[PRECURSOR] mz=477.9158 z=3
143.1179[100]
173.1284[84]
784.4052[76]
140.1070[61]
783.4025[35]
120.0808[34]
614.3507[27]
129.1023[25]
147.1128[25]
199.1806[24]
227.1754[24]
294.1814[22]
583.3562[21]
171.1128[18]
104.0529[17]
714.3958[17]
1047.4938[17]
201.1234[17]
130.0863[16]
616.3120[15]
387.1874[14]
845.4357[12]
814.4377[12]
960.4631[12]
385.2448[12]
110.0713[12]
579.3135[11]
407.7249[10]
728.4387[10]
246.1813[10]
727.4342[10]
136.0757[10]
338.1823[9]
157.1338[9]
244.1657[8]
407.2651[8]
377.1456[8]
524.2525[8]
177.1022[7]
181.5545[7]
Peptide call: SLK[Propionyl]SDMMSHLVK, 0.90
Modified residues: propionylation on K3; Chemical formula: C61H106N16O19S2; Monoisotopic mass: 1430.7262 Da; Precursor mass error: -0.4 ppm; Intensity explained: 39%; From protein: DNA replication licensing factor MCM5 (MCM5, P33992); Residues: 139-150; Neutral mass: 1430.726 Da
Annotated peaks: M immonium 104.0529, H immonium 110.0713, y(1)-H2O 129.1023, y(1)-NH3 130.0863, y(1) 147.1128, a(2) 173.1284, b(2) 201.1234, y(2) 246.1813, int SHL 338.1823, b(3) 385.2448, int K[Propionyl]SD 387.1874, y(9)^2+ 524.2525, y(5) 583.3562, y(10)^2+ 616.3120, y(6) 714.3958, y(7) 845.4357, y(8) 960.4631, y(9) 1047.4938

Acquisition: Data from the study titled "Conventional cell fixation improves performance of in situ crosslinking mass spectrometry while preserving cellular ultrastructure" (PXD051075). Species listed for the study: Escherichia coli and Homo sapiens. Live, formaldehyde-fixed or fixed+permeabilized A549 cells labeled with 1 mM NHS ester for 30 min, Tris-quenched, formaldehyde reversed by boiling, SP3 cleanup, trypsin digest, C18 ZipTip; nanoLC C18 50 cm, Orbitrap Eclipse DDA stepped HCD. Protein cleavage by trypsin. Fragmentation by HCD; spectra measured on Orbitrap Eclipse.